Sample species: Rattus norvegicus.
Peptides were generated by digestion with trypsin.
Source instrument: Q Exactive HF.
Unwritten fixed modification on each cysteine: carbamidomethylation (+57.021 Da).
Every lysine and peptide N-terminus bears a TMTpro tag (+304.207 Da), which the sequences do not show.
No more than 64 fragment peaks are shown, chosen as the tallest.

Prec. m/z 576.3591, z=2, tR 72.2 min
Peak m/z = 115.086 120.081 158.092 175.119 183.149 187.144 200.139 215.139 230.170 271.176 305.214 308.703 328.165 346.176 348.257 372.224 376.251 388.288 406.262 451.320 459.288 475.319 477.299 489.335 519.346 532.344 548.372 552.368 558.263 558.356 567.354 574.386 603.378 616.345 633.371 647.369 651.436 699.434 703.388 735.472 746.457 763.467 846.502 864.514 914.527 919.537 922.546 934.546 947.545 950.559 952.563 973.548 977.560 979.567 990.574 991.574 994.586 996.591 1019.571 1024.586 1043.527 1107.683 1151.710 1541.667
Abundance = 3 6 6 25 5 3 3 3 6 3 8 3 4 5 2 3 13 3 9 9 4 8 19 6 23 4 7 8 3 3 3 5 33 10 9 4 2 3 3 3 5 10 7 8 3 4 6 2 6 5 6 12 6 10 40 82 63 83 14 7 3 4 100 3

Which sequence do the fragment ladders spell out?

The precursor appears at m/z 576.3591 with charge 2+; its neutral mass is 1150.704 Da.

y series read C-terminus first; origin at water plus a proton (19.018):
y1 175.119: +156.101 = R
y 633.371: +458.252 = an unassigned stretch
y 746.457: +113.086 = L/I
Taking the last y ion from MH+ leaves 405.25 = T with the terminal +304.21

b series (read from the N-terminus; start 1.007, a proton):
b1 406.262: +405.255 = T with the terminal +304.21
b2 519.346: +113.084 = L/I
b4 763.467: +244.121 = perhaps F + P, or L/I + M (order unknown)
b5 864.514: +101.047 = T
Subtracting water and the last b ion from MH+: 269.19 = perhaps L/I + R (order unknown)

b 864.514 plus y 175.119 differs from the neutral mass plus two protons by 113.09 = L/I

These steps get as far as TL<gap 244.121>TLR, leaving the gaps open. Any L could be I.

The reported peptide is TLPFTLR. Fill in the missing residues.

244.121 = PF (calculated 244.121)
Calculated mass 1150.703 Da; observed 1150.704 Da.

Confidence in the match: 98%
Assignments: imm. F = 120.081; y_1-NH3 = 158.092; y_1 = 175.119; y_2-NH3 = 271.176; cleaved tag = 305.214; y_3-NH3 = 372.224; b_1 = 406.262; b_2 = 519.346; parent-H2O^2+ = 567.354; y_5-NH3 = 616.345; y_5 = 633.371; a_4 = 735.472; y_6 = 746.457; b_4 = 763.467; b_5-H2O = 846.502; b_5 = 864.514; parent = 1151.710